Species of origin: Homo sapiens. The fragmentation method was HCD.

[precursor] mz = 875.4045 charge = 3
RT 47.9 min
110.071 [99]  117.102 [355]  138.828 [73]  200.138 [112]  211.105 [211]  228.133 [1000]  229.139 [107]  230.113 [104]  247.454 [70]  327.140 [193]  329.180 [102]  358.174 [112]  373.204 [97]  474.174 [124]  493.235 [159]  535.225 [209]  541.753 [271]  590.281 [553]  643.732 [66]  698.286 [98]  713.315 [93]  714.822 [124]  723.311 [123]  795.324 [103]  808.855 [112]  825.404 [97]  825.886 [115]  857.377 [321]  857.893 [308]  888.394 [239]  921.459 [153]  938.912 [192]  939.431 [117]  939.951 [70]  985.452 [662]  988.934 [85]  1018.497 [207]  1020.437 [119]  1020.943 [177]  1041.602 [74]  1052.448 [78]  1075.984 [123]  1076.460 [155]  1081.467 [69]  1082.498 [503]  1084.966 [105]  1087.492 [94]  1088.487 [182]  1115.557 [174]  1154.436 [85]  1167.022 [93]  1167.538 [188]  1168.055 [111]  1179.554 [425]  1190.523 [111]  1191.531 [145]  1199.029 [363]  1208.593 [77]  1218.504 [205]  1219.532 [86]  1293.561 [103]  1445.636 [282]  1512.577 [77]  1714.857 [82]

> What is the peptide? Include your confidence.
VQTQQYYPHGENPPPPGFIM(+15.99)HGN (firm)

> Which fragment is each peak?
110.071 → imm(H)
200.138 → a2
211.105 → b2-NH3
228.133 → b2
230.113 → int(QT)
327.140 → y3
329.180 → b3
474.174 → y4
493.235 → y9(2+)
535.225 → int(PHGEN)
541.753 → y10(2+)
590.281 → y11(2+)
723.311 → b12(2+)
808.855 → y15(2+)
857.377 → y16(2+)
888.394 → y8
938.912 → y17(2+)
985.452 → y9
1018.497 → y10-CH4SO
1020.437 → y18(2+)
1020.943 → y18(2+) isotope
1075.984 → y19-NH3(2+)
1082.498 → y10
1115.557 → y11-CH4SO
1179.554 → y11
1190.523 → y21-NH3(2+)
1199.029 → y21(2+)
1445.636 → b12

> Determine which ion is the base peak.
That's b2 at m/z 228.133, in other words the first 2 residues (VQ), charge 1+.

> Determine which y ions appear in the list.
y3, y4, y8, y9, y10, y11, y15, y16, y17, y18 and y21.

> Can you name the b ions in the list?
b2, b3 and b12.

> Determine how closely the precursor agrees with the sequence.
We calculate m/z 875.4044, so the error is +0.1 ppm.